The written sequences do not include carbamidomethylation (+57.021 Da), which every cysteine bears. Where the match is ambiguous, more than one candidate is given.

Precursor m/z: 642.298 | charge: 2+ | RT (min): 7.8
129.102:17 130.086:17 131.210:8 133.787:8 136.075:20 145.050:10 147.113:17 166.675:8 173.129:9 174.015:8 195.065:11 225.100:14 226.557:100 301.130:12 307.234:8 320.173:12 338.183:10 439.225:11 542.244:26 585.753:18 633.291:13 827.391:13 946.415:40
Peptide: LSHYQSEYEK
How sure: very strong
Not ruled out: none close
PTMs: none; Elemental formula: C57H82N14O20; Explained intensity: 57%; Bond coverage: 5 of 9; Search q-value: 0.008; Observed mass: 1282.581 Da
Labelled peaks:
946.415: y7
542.244: y8 2+
136.075: immonium Y
585.753: y9 2+
130.086: y1-NH3
129.102: y1-H2O
147.113: y1
225.100: internal-SH
633.291: precursor-H2O 2+
320.173: b3-H2O
301.130: internal-HY
439.225: y3
338.183: b3
173.129: a2

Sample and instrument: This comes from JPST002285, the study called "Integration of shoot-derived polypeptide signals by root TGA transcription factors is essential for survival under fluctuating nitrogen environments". The sample derives from Arabidopsis thaliana. Digestion: trypsin. Note that the data were acquired on Orbitrap Exploris 480 with HCD fragmentation.